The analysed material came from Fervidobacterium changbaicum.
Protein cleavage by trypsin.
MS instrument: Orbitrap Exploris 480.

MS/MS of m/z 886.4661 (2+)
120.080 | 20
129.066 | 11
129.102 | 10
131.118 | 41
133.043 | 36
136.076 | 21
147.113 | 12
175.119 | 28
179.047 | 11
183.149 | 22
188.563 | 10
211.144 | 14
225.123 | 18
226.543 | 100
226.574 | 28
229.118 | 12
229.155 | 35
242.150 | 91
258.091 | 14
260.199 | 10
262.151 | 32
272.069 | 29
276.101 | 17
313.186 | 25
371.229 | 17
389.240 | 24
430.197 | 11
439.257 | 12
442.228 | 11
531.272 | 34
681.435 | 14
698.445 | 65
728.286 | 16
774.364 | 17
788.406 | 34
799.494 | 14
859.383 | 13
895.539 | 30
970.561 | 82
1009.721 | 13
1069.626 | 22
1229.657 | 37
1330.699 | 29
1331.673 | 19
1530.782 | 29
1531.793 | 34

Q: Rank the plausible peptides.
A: IQAETC[Carbamidomethyl]VGNTPLVELK
Certainty: 99%

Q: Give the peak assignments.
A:
147.113: y1
260.199: y2
389.240: y3
698.445: y6
799.494: y7
970.561: y9
1069.626: y10
1229.657: y11
1330.699: y12
1530.782: y14
242.150: b2
313.186: b3
442.228: b4
129.102: y1-H2O
371.229: y3-H2O
225.123: b2-NH3
183.149: internal PL-CO
211.144: internal PL
229.118: internal VE
439.257: internal PLVE
133.043: Imm-C(cam)
1531.793: y14 isotope

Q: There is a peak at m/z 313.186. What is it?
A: That peak, m/z 313.186, is b3: the first 3 residues (IQA), charge 1+.

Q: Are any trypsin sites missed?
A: The peptide contains none.

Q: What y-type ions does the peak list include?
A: y1, y2, y3, y6, y7, y9, y10, y11, y12 and y14.

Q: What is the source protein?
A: PLP-dependent lyase/thiolase (CBS1_07520, A0ABX5QSW5), residues 55 to 70.